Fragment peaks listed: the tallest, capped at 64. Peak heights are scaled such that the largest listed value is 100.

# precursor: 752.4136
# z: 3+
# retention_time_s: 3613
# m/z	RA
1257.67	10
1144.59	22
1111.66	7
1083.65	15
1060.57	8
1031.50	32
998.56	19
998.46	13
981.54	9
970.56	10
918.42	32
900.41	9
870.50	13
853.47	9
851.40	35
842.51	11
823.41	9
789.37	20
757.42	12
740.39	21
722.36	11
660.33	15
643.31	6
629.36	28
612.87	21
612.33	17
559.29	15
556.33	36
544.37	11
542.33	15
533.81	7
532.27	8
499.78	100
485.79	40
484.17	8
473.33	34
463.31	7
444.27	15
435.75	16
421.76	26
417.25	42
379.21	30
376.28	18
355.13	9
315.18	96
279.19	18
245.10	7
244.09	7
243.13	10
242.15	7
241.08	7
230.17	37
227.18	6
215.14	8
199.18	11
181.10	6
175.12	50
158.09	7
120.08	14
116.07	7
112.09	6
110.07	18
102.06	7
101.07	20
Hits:
  [+229.1629]-RQDQLQLLIEEQDLER (prob. 99%)
Chemical formula: C93[13C]4H164N27[15N]O33
Precursor mass error: +3.1 ppm
Intensity explained: 68%
Protein match: EH domain-binding protein 1-like protein 1 (Ehbp1l1, Q99MS7)
Location: 1614-1629
Observed mass: 2254.219 Da
Fragment ions: 175.12 y1; 417.25 y3; 532.27 y4; 660.33 y5; 789.37 y6; 918.42 y7; 1031.50 y8; 1144.59 y9; 1257.67 y10; 629.36 b3; 315.18 b3++; 757.42 b4; 379.21 b4++; 870.50 b5; 435.75 b5++; 998.56 b6; 499.78 b6++; 556.33 b7++; 612.87 b8++; 158.09 y1-NH3; 643.31 y5-NH3; 900.41 y7-H2O; 612.33 b3-NH3; 740.39 b4-NH3; 853.47 b5-NH3; 981.54 b6-NH3; 842.51 a5; 970.56 a6; 199.18 LL-CO internal; 215.14 IE-CO internal; 227.18 LL internal; 242.15 QL internal; 243.13 IE internal; 244.09 QD internal; 101.07 immonium Q; 102.06 immonium E; 112.09 immonium R-NH3; 230.17 intact tag
Looks chimeric with: [+229.1629]-AEEYEFLTPM[+15.9949]EEAPK[+229.1629]/3 at m/z 753.38, with 376.28 y1; 473.33 y2; 544.37 y3; 559.29 b3; 722.36 b4; 851.40 b5; 998.46 b6

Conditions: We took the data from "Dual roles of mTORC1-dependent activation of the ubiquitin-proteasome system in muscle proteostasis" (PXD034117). Source species: Mus musculus. Experimental condition: material: skeletal muscle. The proteins had been digested by trypsin. Instrument: Q Exactive HF.